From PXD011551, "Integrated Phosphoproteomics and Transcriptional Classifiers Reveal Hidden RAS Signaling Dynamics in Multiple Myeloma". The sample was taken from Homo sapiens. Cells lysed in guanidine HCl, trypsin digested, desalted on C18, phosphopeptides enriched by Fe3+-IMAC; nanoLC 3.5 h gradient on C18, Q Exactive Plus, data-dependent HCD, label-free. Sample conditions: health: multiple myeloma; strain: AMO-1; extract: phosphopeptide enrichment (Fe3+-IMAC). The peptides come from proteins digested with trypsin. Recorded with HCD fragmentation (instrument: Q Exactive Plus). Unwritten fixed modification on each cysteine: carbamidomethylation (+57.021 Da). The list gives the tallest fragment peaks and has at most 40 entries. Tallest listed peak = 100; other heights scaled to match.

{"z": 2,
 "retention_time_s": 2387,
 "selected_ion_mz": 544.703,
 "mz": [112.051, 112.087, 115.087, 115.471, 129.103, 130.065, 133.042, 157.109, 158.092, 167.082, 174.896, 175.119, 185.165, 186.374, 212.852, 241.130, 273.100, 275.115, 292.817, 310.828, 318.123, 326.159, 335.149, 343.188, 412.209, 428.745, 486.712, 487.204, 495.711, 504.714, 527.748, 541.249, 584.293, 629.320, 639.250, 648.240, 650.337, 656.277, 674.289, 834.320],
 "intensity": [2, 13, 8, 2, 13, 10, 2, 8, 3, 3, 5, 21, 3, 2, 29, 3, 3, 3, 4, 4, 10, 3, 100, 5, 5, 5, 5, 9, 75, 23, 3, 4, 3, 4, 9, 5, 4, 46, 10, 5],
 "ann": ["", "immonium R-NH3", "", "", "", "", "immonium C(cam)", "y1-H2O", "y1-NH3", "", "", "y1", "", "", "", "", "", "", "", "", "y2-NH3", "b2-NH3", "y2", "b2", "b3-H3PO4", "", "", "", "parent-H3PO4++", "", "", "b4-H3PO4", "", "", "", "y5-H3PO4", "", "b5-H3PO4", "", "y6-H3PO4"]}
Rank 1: RWS[Phospho]EDCR, 0.99
Elemental formula: C40H62N15O17PS; Explained intensity: 64%; Observed mass: 1087.391 Da; Residues the ladder does not order: R1-W2, S3-D5